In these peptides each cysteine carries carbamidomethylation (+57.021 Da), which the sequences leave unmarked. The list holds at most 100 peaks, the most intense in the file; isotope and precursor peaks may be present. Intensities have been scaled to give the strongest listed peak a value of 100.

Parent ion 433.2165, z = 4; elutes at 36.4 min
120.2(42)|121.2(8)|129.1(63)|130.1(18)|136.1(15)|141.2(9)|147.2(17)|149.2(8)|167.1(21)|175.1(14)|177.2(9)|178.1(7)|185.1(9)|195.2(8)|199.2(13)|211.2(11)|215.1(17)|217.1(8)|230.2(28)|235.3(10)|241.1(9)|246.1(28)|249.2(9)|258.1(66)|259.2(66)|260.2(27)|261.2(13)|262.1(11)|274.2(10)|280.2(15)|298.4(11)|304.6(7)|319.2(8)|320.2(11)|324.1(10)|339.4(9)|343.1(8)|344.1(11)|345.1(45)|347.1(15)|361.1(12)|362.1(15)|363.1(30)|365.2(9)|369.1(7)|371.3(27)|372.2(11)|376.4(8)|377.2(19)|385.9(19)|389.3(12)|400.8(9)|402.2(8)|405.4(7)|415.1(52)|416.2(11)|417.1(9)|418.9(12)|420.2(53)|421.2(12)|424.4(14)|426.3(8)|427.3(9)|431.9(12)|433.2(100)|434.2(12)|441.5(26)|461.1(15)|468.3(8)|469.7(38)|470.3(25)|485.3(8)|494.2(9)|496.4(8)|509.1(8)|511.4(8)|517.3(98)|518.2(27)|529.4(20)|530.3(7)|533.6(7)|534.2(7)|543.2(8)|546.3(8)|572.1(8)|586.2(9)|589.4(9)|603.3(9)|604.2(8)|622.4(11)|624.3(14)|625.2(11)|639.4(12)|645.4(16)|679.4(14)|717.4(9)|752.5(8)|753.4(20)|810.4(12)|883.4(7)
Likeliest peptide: KMGLGHEQGFGAPCLK
Posterior probability: 99%
Precursor mass error: -4.1 ppm; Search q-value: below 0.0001; Neutral mass: 1728.837 Da; Order not fixed by the main ion series: K1-G5, G11-A12, C14-L15
Peak assignments:
120.2,Imm-F
129.1,y1-H2O+
147.2,y1+
259.2,y4++
260.2,y2+ or b2+
377.2,b7++
402.2,y3-H2O+ or a4+
420.2,y3+
421.2,y3+ iso1
441.5,b8++
469.7,b9++
517.3,y4+
518.2,y4+ iso1
543.2,b10++
622.4,y11++
624.3,b6+
645.4,y6+
753.4,b7+

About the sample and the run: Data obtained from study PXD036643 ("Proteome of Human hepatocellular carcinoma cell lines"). Derived from Homo sapiens. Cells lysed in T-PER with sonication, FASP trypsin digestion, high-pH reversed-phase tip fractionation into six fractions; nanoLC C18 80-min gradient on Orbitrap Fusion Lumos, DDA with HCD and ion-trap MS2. Digestion enzyme: trypsin. Fragmented using HCD. MS2 resolution: low (0.5 m/z tolerance).